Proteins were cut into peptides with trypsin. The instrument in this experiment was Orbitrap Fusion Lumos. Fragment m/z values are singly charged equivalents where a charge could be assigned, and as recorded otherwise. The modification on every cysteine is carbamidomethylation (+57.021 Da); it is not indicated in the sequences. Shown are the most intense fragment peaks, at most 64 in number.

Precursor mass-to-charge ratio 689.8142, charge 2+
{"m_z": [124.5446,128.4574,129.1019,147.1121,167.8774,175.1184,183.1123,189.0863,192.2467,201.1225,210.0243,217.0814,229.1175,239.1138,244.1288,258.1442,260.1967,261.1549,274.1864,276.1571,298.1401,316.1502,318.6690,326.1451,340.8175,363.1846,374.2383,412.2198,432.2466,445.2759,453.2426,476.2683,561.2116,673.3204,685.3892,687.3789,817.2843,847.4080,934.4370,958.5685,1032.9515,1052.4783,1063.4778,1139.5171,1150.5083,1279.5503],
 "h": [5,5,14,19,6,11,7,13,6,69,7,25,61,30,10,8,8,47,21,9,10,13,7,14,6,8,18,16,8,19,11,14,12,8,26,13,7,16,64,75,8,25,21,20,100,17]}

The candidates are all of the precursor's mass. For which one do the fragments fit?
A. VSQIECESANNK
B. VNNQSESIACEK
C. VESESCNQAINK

C; VESESCNQAINK.

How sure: very strong
Peak identities:
147.11 y1
261.15 y2
374.24 y3
445.28 y4
687.38 y6
847.41 y7
934.44 y8
1063.48 y9
1150.51 y10
1279.55 y11
229.12 b2
316.15 b3
129.10 y1-H2O
244.13 y2-NH3
298.14 b3-H2O
201.12 a2
189.09 internal ES-CO
217.08 internal ES